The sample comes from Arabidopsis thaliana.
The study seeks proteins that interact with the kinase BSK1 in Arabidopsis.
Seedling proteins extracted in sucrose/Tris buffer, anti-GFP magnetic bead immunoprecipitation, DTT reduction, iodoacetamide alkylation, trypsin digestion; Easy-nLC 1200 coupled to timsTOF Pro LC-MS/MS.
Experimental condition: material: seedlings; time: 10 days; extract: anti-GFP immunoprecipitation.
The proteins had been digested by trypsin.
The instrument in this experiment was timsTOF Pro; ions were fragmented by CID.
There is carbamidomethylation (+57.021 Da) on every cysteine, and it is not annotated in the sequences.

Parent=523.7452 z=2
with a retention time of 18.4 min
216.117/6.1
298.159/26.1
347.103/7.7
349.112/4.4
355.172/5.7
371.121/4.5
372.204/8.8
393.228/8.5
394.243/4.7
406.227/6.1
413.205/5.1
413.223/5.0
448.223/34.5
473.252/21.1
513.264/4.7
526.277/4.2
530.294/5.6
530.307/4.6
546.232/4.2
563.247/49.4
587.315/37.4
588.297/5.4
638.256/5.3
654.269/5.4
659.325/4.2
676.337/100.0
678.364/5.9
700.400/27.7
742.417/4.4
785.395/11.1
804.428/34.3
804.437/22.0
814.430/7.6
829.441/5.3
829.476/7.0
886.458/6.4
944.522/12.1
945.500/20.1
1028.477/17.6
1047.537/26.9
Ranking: {"CGELGHFAR": 0.99}
Theoretical neutral mass: 1045.4763 Da
Precursor error: -0.5 ppm
Share of listed intensity explained: 19%
Bonds covered: 6 of 8
Observed mass: 1045.476 Da
Stretches of unproven order: F7-R9
Matched peaks: 393.23 = y(3), 530.29 = y(4), 587.32 = y(5), 700.40 = y(6), 829.44 = y(7), 886.46 = y(8), 347.10 = b(3), 654.27 = b(6), 513.26 = y(4)-NH3